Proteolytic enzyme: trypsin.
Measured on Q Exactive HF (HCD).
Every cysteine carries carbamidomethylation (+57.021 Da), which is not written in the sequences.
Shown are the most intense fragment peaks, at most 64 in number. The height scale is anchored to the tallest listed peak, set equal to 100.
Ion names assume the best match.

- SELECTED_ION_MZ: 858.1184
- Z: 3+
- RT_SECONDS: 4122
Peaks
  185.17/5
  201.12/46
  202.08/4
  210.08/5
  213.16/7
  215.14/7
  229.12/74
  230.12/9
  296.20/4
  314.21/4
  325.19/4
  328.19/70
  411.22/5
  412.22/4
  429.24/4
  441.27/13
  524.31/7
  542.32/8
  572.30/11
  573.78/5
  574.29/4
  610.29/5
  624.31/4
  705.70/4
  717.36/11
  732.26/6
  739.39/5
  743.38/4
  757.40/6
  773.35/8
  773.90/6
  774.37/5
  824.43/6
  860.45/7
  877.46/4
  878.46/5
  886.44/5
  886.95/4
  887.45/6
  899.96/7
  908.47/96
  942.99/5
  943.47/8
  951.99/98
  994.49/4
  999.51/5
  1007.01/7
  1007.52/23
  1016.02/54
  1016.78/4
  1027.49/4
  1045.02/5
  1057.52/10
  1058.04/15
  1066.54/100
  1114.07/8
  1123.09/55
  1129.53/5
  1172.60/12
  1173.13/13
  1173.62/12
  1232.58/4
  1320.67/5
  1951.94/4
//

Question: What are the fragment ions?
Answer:
877.46 → y7
573.78 → y10++
624.31 → y11++
717.36 → y13++
773.90 → y14++
824.43 → y15++
908.47 → y17++
951.99 → y18++
1016.02 → y19++
1066.54 → y20++
1123.09 → y21++
1172.60 → y22++
229.12 → b2
328.19 → b3
441.27 → b4
542.32 → b5
757.40 → b7
860.45 → y7-NH3
1129.53 → y10-NH3
899.96 → y17-NH3++
942.99 → y18-H2O++
943.47 → y18-NH3++
1007.01 → y19-H2O++
1007.52 → y19-NH3++
1057.52 → y20-H2O++
1058.04 → y20-NH3++
1114.07 → y21-H2O++
524.31 → b5-H2O
739.39 → b7-H2O
201.12 → a2
185.17 → internal IV-CO
213.16 → internal IV
215.14 → internal LT
296.20 → internal VLT-H2O
314.21 → internal VLT
878.46 → y7 iso1

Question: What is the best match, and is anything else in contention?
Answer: DIVLTQSPATLSVTPGDRVSLSCR
Confidence in the match: high

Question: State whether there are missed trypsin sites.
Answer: 1 skipped, after R18.